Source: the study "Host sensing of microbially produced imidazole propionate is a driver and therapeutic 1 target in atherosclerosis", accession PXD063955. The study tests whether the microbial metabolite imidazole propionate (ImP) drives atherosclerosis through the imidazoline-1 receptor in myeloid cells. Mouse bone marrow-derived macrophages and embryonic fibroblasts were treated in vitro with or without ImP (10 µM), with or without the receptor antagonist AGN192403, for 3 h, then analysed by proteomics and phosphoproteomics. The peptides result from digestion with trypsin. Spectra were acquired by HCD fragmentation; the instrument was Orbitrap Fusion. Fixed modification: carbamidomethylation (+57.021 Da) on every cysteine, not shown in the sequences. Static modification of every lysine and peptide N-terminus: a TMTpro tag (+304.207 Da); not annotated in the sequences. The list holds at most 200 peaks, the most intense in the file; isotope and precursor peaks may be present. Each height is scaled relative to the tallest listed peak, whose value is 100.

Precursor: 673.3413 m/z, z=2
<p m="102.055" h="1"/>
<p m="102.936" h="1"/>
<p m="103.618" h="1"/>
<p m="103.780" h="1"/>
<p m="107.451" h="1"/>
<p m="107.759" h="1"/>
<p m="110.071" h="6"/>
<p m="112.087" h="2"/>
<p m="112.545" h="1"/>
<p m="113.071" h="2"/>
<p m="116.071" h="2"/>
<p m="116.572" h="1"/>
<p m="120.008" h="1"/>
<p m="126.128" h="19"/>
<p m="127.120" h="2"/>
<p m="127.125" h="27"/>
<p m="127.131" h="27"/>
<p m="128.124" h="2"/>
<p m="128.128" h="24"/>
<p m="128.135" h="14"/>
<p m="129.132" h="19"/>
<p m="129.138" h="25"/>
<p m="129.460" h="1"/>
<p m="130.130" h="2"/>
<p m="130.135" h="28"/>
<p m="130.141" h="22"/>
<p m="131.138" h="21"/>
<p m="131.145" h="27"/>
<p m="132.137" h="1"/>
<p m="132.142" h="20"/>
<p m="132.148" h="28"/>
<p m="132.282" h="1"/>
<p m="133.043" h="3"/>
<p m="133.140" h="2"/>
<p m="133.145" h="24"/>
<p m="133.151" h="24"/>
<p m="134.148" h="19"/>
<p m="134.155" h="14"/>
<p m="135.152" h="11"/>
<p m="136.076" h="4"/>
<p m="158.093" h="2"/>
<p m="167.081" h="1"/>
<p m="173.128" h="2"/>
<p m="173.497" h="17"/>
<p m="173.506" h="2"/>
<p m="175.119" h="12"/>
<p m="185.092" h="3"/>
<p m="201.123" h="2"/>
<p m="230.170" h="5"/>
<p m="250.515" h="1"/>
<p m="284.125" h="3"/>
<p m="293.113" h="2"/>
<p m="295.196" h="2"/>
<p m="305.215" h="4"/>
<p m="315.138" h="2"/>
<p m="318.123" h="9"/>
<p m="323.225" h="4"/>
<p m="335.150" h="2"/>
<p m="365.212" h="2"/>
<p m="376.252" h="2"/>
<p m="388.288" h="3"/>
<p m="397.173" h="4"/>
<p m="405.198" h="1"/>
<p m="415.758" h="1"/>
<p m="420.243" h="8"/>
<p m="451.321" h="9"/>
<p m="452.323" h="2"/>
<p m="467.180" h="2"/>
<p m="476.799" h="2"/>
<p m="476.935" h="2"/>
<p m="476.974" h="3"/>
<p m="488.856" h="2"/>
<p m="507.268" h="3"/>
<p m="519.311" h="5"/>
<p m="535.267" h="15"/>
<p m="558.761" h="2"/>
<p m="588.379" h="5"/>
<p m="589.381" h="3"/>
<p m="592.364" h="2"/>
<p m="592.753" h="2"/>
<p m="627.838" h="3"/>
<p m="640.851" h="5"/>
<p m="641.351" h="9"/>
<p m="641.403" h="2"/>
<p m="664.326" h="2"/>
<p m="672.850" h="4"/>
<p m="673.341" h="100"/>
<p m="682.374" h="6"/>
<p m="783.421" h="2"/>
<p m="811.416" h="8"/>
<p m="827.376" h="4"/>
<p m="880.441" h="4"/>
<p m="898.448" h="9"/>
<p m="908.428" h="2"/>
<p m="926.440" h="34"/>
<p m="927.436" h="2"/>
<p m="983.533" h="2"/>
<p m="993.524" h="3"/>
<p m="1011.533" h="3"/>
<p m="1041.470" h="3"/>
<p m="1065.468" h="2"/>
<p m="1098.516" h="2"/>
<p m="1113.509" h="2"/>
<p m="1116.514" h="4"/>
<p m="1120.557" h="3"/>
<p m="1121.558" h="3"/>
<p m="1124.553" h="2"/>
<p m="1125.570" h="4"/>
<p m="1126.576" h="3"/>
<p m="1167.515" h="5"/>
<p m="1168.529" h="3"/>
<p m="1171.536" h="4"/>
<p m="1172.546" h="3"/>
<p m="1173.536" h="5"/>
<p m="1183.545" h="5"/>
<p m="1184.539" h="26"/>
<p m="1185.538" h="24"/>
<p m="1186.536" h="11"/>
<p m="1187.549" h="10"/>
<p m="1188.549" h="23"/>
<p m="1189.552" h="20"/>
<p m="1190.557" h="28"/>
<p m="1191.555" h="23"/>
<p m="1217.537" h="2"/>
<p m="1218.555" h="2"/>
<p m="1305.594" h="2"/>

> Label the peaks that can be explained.
175.12 y1 +R, 335.15 y2 +C, 535.27 y4 +SL, 827.38 y6 +YE, 926.44 y7 +V, 420.24 b1 +D, 519.31 b2 +V, 682.37 b3 +Y, 811.42 b4 +E, 898.45 b5 +S, 1011.53 b6 +L, 158.09 y1-NH3, 318.12 y2-NH3, 908.43 y7-H2O, 880.44 b5-H2O, 993.52 b6-H2O, 783.42 a4, 983.53 a6, 673.34 parent^2, 102.06 imm. E, 112.09 imm. R-NH3, 133.04 imm. C(cam), 136.08 imm. Y, 305.22 intact tag, 126.13 reporter ion, 127.12 reporter ion, 127.13 reporter ion, 127.13 reporter ion, 128.12 reporter ion, 128.13 reporter ion, 128.14 reporter ion, 129.13 reporter ion, 129.14 reporter ion, 130.13 reporter ion, 130.14 reporter ion, 130.14 reporter ion, 131.14 reporter ion, 131.15 reporter ion, 132.14 reporter ion, 132.14 reporter ion, 132.15 reporter ion, 133.14 reporter ion, 133.15 reporter ion, 133.15 reporter ion, 134.15 reporter ion, 134.16 reporter ion, 135.15 reporter ion, 927.44 y7 13C

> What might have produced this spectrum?
DVYESLCR 0.99